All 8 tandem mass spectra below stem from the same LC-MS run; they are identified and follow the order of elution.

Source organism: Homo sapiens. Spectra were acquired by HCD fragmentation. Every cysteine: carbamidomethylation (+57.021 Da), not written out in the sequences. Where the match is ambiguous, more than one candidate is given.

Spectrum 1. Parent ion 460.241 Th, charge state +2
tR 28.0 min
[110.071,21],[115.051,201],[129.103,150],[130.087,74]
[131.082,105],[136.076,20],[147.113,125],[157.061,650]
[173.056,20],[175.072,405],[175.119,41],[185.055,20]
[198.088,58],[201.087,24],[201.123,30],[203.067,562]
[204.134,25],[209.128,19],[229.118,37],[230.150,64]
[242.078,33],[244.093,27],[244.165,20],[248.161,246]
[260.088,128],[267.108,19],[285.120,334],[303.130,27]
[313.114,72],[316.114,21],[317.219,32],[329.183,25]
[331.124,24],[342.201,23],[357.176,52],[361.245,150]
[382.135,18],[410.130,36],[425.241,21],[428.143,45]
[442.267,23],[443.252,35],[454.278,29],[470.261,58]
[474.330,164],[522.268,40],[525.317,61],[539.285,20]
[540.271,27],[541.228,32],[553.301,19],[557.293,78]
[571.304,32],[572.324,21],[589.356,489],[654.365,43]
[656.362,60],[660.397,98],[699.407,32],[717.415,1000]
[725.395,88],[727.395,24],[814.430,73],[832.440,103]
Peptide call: SDGADLLTK
Confidence: 0.99
Matched intensity: 66% | Cleavages seen: 8 of 8 | Protein's organism: Homo sapiens | Measured neutral mass: 918.467 Da
Marked peaks: {"y(1)": 147.113, "y(2)": 248.161, "y(3)": 361.245, "y(4)": 474.330, "y(5)": 589.356, "y(6)": 660.397, "y(7)": 717.415, "y(8)": 832.440, "b(2)": 203.067, "b(3)": 260.088, "b(4)": 331.124, "y(1)-H2O": 129.103, "y(1)-NH3": 130.087, "y(2)-H2O": 230.150, "y(5)-NH3": 572.324, "y(7)-H2O": 699.407, "y(8)-H2O": 814.430, "b(2)-H2O": 185.055, "b(3)-H2O": 242.078, "b(4)-H2O": 313.114, "b(5)-H2O": 428.143, "b(6)-H2O": 541.228, "a(2)": 175.072, "a(4)": 303.130, "int DG": 173.056, "int DL-CO": 201.123, "int DL": 229.118, "int DGA": 244.093, "int DLL": 342.201, "int GADL": 357.176, "int DLLT": 443.252}

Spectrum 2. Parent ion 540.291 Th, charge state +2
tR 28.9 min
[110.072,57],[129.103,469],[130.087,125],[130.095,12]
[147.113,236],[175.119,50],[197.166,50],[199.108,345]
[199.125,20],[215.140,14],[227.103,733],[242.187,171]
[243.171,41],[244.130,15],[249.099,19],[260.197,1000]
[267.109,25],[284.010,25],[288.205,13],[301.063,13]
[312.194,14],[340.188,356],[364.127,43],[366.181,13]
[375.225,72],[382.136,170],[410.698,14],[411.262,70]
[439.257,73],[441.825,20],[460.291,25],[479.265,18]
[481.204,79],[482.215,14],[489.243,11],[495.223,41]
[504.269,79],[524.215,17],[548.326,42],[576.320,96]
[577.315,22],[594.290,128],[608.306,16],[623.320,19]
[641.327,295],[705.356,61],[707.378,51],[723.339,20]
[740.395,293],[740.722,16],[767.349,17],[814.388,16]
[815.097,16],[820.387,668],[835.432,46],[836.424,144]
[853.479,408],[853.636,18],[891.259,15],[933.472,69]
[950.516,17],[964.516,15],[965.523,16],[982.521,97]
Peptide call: PEIVHEDLK
Confidence: 0.99
Matched intensity: 88% | Cleavages seen: 8 of 8 | Protein's organism: Homo sapiens | Measured neutral mass: 1078.567 Da
Marked peaks: {"y(1)": 147.113, "y(2)": 260.197, "y(3)": 375.225, "y(4)": 504.269, "y(5)": 641.327, "y(6)": 740.395, "y(7)": 853.479, "y(8)": 982.521, "b(2)": 227.103, "b(3)": 340.188, "b(4)": 439.257, "b(5)": 576.320, "b(6)": 705.356, "b(7)": 820.387, "b(7)²⁺": 410.698, "b(8)": 933.472, "y(1)-H2O": 129.103, "y(1)-NH3": 130.087, "y(2)-H2O": 242.187, "y(2)-NH3": 243.171, "y(5)-H2O": 623.320, "y(8)-H2O": 964.516, "a(2)": 199.108, "a(3)": 312.194, "a(4)": 411.262, "int HE-H2O": 249.099, "int HE": 267.109, "int HED-H2O": 364.127, "int VHE": 366.181, "int HED": 382.136, "int EIVH": 479.265, "int VHED": 481.204, "int HEDL": 495.223, "imm H": 110.072, "y(8)-H2O 13C": 965.523}

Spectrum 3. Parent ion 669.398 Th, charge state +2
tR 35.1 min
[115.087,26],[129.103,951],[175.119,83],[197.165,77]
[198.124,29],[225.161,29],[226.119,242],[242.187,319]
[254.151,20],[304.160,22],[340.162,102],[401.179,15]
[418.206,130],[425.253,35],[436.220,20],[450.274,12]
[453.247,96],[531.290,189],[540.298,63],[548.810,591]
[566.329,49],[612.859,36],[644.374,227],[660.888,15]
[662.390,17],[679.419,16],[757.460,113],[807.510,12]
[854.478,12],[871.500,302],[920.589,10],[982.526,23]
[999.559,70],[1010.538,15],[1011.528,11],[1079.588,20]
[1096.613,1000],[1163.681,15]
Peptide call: LKPQNLLINER
Confidence: 0.99
Matched intensity: 77% | Cleavages seen: 10 of 10 | Measured neutral mass: 1336.781 Da
Marked peaks: {"y(1)": 175.119, "y(2)": 304.160, "y(3)": 418.206, "y(4)": 531.290, "y(5)": 644.374, "y(6)": 757.460, "y(7)": 871.500, "y(8)": 999.559, "y(9)": 1096.613, "y(9)²⁺": 548.810, "y(10)²⁺": 612.859, "b(2)": 242.187, "b(7)": 807.510, "b(8)": 920.589, "b(10)": 1163.681, "y(3)-NH3": 401.179, "y(7)-NH3": 854.478, "y(8)-NH3": 982.526, "y(9)-NH3": 1079.588, "y(9)-NH3²⁺": 540.298, "b(2)-NH3": 225.161, "b(4)-NH3": 450.274, "parent-NH3²⁺": 660.888, "int PQ-CO": 198.124, "int PQ": 226.119, "int PQN": 340.162, "int PQNL": 453.247, "int PQNLL": 566.329, "int PQNLLI": 679.419}

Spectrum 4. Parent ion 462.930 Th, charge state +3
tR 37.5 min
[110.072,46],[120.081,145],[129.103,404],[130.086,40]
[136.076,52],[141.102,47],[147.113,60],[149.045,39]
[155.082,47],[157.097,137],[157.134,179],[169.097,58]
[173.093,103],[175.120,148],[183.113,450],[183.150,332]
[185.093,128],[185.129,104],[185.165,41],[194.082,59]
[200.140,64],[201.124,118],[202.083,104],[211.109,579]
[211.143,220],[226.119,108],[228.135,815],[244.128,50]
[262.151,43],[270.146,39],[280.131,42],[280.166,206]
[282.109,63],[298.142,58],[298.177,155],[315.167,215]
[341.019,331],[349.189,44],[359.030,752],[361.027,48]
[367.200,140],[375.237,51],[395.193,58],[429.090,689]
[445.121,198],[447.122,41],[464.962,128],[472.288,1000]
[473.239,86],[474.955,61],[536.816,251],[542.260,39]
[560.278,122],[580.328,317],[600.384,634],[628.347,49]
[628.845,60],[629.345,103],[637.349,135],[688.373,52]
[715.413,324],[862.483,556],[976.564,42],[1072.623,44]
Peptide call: LNSPIFDKPLSR
Confidence: 0.99
Matched intensity: 64% | Cleavages seen: 10 of 11 | Protein's organism: Homo sapiens | Measured neutral mass: 1385.768 Da
Marked peaks: {"y(1)": 175.120, "y(2)": 262.151, "y(3)": 375.237, "y(4)": 472.288, "y(5)": 600.384, "y(6)": 715.413, "y(7)": 862.483, "y(9)": 1072.623, "y(9)²⁺": 536.816, "y(10)²⁺": 580.328, "y(11)²⁺": 637.349, "b(2)": 228.135, "b(3)": 315.167, "y(11)-H2O²⁺": 628.347, "y(11)-NH3²⁺": 628.845, "b(2)-NH3": 211.109, "b(3)-NH3": 298.142, "b(4)-NH3": 395.193, "a(2)": 200.140, "int SP-CO": 157.097, "int LS-H2O": 183.113, "int PI-CO": 183.150, "int SP": 185.093, "int LS": 201.124, "int NS": 202.083, "int PI": 211.143, "int DK": 244.128, "int SPI-H2O": 280.166, "int SPI": 298.177, "int PIFD": 473.239, "imm F": 120.081}

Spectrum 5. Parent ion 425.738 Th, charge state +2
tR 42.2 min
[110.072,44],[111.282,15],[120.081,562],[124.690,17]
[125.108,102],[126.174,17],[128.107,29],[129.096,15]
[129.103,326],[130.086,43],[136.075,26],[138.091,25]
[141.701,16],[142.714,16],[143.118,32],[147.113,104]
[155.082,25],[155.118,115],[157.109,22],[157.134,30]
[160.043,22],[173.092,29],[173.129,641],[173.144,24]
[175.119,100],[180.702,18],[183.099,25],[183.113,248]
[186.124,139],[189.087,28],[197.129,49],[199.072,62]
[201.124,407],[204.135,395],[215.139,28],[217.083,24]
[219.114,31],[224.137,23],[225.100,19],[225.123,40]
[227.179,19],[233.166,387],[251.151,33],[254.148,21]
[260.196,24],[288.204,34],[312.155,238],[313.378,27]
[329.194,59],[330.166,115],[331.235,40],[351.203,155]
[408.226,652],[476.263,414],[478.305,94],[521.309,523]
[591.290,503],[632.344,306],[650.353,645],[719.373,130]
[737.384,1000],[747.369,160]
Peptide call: LSEIGFGK
Confidence: 0.99
Matched intensity: 71% | Cleavages seen: 7 of 7 | Measured neutral mass: 849.461 Da
Marked peaks: {"y(1)": 147.113, "y(2)": 204.135, "y(3)": 351.203, "y(4)": 408.226, "y(5)": 521.309, "y(6)": 650.353, "y(7)": 737.384, "b(2)": 201.124, "b(3)": 330.166, "y(1)-H2O": 129.103, "y(1)-NH3": 130.086, "y(2)-H2O": 186.124, "y(6)-H2O": 632.344, "y(7)-H2O": 719.373, "b(2)-H2O": 183.113, "b(3)-H2O": 312.155, "a(2)": 173.129, "int SE-CO": 189.087, "int SE-H2O": 199.072, "int SE": 217.083, "imm F": 120.081}

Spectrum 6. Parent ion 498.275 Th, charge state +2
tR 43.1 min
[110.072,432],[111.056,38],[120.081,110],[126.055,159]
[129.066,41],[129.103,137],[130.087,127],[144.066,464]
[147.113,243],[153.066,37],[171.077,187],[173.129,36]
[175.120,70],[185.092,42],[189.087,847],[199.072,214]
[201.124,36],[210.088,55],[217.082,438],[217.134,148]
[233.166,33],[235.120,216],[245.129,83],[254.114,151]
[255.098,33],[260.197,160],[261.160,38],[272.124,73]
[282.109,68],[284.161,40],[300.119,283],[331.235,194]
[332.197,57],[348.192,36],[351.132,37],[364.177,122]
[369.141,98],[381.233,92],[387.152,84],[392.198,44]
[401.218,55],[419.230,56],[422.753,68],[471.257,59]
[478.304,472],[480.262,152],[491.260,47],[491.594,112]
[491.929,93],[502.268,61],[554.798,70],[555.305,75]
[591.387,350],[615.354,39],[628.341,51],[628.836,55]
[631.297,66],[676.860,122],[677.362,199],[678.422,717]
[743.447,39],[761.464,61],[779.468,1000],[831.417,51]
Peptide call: DTTSIFALK
Confidence: 0.99
Matched intensity: 59% | Cleavages seen: 7 of 8 | Protein's organism: Homo sapiens | Measured neutral mass: 994.535 Da
Marked peaks: {"y(1)": 147.113, "y(2)": 260.197, "y(3)": 331.235, "y(4)": 478.304, "y(5)": 591.387, "y(6)": 678.422, "y(7)": 779.468, "b(2)": 217.082, "y(1)-H2O": 129.103, "y(1)-NH3": 130.087, "y(7)-H2O": 761.464, "y(7)-H2O²⁺": 381.233, "b(2)-H2O": 199.072, "b(3)-H2O": 300.119, "b(4)-H2O": 387.152, "a(2)": 189.087, "int SI-CO": 173.129, "int SI": 201.124, "int IF-CO": 233.166, "int IF": 261.160, "int IFA": 332.197, "int SIF": 348.192, "int SIFA": 419.230, "imm F": 120.081}

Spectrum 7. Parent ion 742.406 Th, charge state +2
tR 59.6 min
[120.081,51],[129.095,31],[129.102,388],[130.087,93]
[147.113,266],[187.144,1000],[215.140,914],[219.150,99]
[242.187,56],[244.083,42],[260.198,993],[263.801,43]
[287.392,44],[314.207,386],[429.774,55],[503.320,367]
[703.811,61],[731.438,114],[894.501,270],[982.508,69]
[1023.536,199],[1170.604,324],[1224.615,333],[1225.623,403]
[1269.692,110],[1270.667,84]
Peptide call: TLVFEYLDKDLK
Confidence: 0.99
Matched intensity: 92% | Cleavages seen: 8 of 11 | Measured neutral mass: 1482.797 Da
Marked peaks: {"y(1)": 147.113, "y(2)": 260.198, "y(4)": 503.320, "y(6)": 731.438, "y(7)": 894.501, "y(8)": 1023.536, "y(9)": 1170.604, "y(10)": 1269.692, "b(2)": 215.140, "b(3)": 314.207, "b(10)": 1224.615, "y(1)-H2O": 129.102, "y(1)-NH3": 130.087, "y(2)-H2O": 242.187, "a(2)": 187.144, "imm F": 120.081, "b(10) 13C": 1225.623}

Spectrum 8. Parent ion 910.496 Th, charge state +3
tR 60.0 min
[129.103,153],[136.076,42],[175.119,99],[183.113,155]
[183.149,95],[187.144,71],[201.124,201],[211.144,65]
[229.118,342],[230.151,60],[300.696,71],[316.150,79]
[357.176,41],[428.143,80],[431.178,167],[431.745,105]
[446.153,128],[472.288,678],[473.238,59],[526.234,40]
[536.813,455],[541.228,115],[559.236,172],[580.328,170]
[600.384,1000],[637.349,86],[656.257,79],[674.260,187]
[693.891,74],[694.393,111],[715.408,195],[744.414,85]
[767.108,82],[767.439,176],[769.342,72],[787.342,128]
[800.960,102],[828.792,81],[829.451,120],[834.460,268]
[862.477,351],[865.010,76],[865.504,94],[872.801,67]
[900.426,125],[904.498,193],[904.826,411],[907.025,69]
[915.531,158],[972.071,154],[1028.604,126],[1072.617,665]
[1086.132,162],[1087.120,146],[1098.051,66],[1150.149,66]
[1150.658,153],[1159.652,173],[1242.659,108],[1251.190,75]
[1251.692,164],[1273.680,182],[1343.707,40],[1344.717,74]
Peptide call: [+43.0058]-RLPEGYLEKLTLNSPIFDKPLSR
Confidence: 0.90
Matched intensity: 59% | Cleavages seen: 12 of 22 | Protein's organism: Homo sapiens | Measured neutral mass: 2728.466 Da
Marked peaks: {"y(1)": 175.119, "y(4)": 472.288, "y(5)": 600.384, "y(5)²⁺": 300.696, "y(6)": 715.408, "y(7)": 862.477, "y(7)²⁺": 431.745, "y(9)": 1072.617, "y(9)²⁺": 536.813, "y(10)": 1159.652, "y(10)²⁺": 580.328, "y(11)": 1273.680, "y(11)²⁺": 637.349, "y(12)²⁺": 693.891, "y(13)²⁺": 744.414, "y(14)²⁺": 800.960, "y(15)²⁺": 865.010, "b(14)²⁺": 829.451, "parent-H2O³⁺": 904.498, "parent-NH3³⁺": 904.826, "int LS-H2O": 183.113, "int LP-CO": 183.149, "int LS": 201.124, "int LP": 211.144, "int PIFD": 473.238, "imm Y": 136.076, "y(12)²⁺ 13C": 694.393, "y(15)²⁺ 13C": 865.504}